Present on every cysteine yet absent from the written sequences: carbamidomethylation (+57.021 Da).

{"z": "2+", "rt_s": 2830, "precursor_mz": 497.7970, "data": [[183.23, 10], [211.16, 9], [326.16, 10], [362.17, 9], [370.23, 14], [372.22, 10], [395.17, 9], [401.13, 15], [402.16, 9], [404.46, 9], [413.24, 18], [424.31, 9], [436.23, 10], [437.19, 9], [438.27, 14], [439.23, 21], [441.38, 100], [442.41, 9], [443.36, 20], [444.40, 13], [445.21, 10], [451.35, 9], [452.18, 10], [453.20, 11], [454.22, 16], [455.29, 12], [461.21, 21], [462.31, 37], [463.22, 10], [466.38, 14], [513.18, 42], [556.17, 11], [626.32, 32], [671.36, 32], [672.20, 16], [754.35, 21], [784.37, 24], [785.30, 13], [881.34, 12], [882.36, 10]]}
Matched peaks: 372.22 y4, 443.36 y5, 556.17 y6, 671.36 y7, 784.37 y8, 881.34 y9, 441.38 y9 2+, 211.16 b2, 439.23 b4, 183.23 a2, 672.20 y7 iso1, 785.30 y8 iso1
Sequence: LPLDLAGAPK
Est. probability: 0.99
Formula: C46H79N11O13
Monoisotopic mass: 993.5859 Da
Mass error: -6.5 ppm
Bond coverage: 6 of 9
Measured neutral mass: 993.579 Da
Order not shown by the fragments: G7-K10

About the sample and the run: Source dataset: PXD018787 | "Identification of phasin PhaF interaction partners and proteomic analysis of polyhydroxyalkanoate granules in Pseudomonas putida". In terms of species, the sample is from Pseudomonas putida KT2440. Experimental condition: strain: KT2440; material: PHA granules; medium: M63 nitrogen-limited minimal medium with 15 mM sodium octanoate; time: 24 hours; extract: glycerol gradient granule isolation. Protease used: trypsin. The instrument was LTQ Orbitrap Velos, and the fragmentation method was CID. Low-resolution MS/MS; allow 0.5 m/z on fragment masses.